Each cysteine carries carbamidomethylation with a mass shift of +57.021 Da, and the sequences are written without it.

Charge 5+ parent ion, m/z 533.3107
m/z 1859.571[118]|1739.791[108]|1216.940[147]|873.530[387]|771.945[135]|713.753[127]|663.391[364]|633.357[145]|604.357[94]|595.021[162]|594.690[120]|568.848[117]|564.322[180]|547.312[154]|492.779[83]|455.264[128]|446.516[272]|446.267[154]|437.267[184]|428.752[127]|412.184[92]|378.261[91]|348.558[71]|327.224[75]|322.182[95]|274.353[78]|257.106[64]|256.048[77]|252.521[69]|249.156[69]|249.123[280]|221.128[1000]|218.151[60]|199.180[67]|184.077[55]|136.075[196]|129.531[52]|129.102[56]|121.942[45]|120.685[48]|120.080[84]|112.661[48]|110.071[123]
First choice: TFYLIKDIRFLLHEPIVNKFR
P(correct): 90%
PTMs: none
Chemical formula: C129H200N32O29
Calculated mass: 2661.5159 Da
Error: +0.5 ppm
Bonds covered: 7 of 20
Protein match: Pescadillo homolog (PES1, O00541)
Position in protein: 63-83
Residues the ladder does not order: T1-F2, L4-D7, I8-E14, P15-I16, N18-K19, F20-R21
Fragment ions:
322.18	y2+
564.32	y4+
663.39	y5+
873.53	y7+
437.27	y7++
594.69	y14+++
249.12	b2+
412.18	b3+
428.75	y7-NH3++
492.78	y8-H2O++
221.13	a2+
110.07	immonium H
120.08	immonium F
136.08	immonium Y
595.02	y14+++ M+1

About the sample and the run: Sample species: Homo sapiens. Digestion protease: trypsin. The fragmentation method was HCD.